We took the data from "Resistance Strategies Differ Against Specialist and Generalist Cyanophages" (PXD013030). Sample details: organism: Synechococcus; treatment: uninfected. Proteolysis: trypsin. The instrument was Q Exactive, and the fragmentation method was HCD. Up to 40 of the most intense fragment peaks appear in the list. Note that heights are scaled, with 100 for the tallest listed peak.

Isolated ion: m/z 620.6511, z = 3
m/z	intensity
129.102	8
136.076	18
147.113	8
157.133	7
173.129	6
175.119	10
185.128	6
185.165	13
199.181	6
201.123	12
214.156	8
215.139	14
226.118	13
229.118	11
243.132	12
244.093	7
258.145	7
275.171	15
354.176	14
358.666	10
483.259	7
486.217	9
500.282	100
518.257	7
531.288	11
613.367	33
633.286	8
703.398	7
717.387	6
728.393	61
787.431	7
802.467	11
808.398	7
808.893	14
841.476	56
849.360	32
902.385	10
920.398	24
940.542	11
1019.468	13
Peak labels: 147.113 [y1], 275.171 [y2], 500.282 [y4], 613.367 [y5], 728.393 [y6], 841.476 [y7], 940.542 [y8], 243.132 [b2], 486.217 [b5], 633.286 [b6], 849.360 [b8], 920.398 [b9], 1019.468 [b10], 129.102 [y1-H2O], 258.145 [y2-NH3], 483.259 [y4-NH3], 902.385 [b9-H2O], 215.139 [a2], 201.123 [int(LD-CO)], 226.118 [int(PQ)], 229.118 [int(LD)], 244.093 [int(GAD)], 354.176 [int(PQQ)]
Putative IDs:
- IEGADFTDAVLDLPQQK (99%)
Elemental formula: C82H130N20O29
Calculated mass: 1858.9313 Da
Precursor mass error: +0.1 ppm
Intensity explained: 76%
Bond coverage: 11 of 16
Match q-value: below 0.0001
Order not shown by the fragments: I1-E2, G3-D5, T7-D8, P14-Q15